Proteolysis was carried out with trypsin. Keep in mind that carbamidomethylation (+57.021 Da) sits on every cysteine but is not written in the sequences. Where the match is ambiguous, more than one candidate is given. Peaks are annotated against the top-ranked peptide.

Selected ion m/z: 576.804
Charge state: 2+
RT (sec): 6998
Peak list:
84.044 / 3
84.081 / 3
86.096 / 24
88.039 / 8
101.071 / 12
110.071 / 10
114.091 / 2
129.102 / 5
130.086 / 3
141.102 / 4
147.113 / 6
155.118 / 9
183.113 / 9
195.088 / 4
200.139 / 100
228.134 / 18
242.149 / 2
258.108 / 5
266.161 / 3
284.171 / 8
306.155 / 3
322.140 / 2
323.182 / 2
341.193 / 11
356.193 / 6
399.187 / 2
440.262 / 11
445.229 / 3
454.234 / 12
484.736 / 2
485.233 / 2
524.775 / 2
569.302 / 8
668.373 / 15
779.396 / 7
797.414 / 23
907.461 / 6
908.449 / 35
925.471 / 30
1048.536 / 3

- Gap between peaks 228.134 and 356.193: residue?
  The distance between the peaks is 128.059, which fits the residue mass of glutamine (Q), 128.059.

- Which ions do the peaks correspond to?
  84.04 → immonium E-H2O
84.08 → immonium K-NH3
86.10 → immonium L/I
101.07 → immonium Q
110.07 → immonium H
129.10 → y1-H2O
130.09 → y1-NH3
147.11 → y1
195.09 → internal GH
200.14 → a2
228.13 → b2
242.15 → internal IQ
258.11 → internal QE
266.16 → y2-H2O
284.17 → y2
323.18 → y3-H2O
341.19 → y3
356.19 → b3
440.26 → y4
454.23 → y8-H2O++
485.23 → b4
569.30 → y5
668.37 → y6
797.41 → y7
907.46 → y8-H2O
908.45 → y8-NH3
925.47 → y8

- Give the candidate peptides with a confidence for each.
  NIQEVEVGHK
Certainty: confident, 99%
Next best: none